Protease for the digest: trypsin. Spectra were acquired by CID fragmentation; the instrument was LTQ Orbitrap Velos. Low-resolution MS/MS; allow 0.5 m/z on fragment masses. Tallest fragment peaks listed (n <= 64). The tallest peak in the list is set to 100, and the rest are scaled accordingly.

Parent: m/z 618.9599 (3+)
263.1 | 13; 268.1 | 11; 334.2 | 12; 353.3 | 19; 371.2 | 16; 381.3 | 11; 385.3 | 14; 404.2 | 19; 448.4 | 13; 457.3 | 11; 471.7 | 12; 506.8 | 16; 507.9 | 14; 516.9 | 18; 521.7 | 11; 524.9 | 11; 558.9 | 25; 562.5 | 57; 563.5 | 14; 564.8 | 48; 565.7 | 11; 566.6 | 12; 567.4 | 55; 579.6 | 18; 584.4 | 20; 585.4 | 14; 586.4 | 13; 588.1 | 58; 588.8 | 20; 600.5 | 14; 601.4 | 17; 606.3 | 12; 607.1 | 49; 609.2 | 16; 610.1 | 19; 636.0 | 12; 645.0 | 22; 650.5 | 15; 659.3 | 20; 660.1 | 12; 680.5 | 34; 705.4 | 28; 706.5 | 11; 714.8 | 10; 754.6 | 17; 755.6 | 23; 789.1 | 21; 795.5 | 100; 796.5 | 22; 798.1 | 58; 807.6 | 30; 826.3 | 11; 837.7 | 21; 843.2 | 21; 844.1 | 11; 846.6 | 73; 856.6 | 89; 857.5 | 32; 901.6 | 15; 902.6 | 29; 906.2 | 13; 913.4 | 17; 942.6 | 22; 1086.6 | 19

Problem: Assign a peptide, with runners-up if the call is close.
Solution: YPGEHNAGSFDLYSLGK
Certainty: almost certain
Alternatives: none

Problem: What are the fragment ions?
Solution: 385.3 b7^2, 404.2 y4, 448.4 b9-18^2, 457.3 b9^2, 564.8 y16^3, 567.4 y5, 579.6 y11^2 or b11-18^2, 584.4 b5, 588.1 b11^2, 645.0 b12^2, 680.5 y6, 795.5 y7, 796.5 y7+i, 798.1 y15^2, 826.3 b8 or b15^2, 846.6 y16^2, 913.4 b9, 942.6 y8, 1086.6 y10

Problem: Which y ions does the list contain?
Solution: y4, y5, y6, y7, y8, y10, y15 and y16.

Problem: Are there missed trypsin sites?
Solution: None.

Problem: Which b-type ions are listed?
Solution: b5, b7, b9, b11 and b12.

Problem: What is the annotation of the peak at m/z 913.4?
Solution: The ion b9 gives the peak at m/z 913.4; it corresponds to the first 9 residues (YPGEHNAGS), charge 1+.